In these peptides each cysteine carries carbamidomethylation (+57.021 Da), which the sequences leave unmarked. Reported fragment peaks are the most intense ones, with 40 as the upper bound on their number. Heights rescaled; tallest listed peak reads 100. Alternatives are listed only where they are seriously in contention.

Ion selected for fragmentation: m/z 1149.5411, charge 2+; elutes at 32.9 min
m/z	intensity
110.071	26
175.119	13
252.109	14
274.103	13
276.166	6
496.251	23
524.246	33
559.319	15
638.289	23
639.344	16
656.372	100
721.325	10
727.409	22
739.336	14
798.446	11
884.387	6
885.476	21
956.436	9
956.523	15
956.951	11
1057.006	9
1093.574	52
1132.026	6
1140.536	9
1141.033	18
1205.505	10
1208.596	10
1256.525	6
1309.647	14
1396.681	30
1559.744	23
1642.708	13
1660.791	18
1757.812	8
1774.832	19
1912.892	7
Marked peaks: 110.071 is imm H, 175.119 is y1, 252.109 is int HN, 274.103 is b3, 276.166 is y2, 496.251 is a5, 524.246 is b5, 559.319 is y5, 638.289 is b6, 639.344 is y6-NH3, 656.372 is y6, 721.325 is b7-H2O, 727.409 is y7, 739.336 is b7, 798.446 is y8, 884.387 is b8-H2O, 885.476 is y9, 956.523 is y10, 1093.574 is y11, 1140.536 is p-H2O++, 1141.033 is p-NH3++, 1205.505 is b11, 1208.596 is y12, 1309.647 is y13, 1396.681 is y14, 1559.744 is y15, 1642.708 is b16, 1660.791 is y16, 1757.812 is y17-NH3, 1774.832 is y17
Ranking: {"ADSIHNTYSTDHASAAPPSVTR": 0.99}
Theoretical neutral mass: 2297.0673 Da; Precursor mass error: +0.2 ppm; Intensity explained: 93%; Cleavages seen: 16 of 21; Source protein: Sex comb on midleg-like protein 1 (SCML1, Q9UN30); Protein positions: 216-237; Residues the ladder does not order: A1-S3, I4-H5, P18-V20

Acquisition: The sample material stems from Homo sapiens. Conditions of this sample: clinical group: histologically normal; time: adult; material: testis; extract: basic reversed-phase peptide fractionation; method: basic reversed-phase fractionation, LTQ Orbitrap Elite; fraction: 23. Proteins were cut into peptides with trypsin. Tandem mass spectra were obtained by HCD.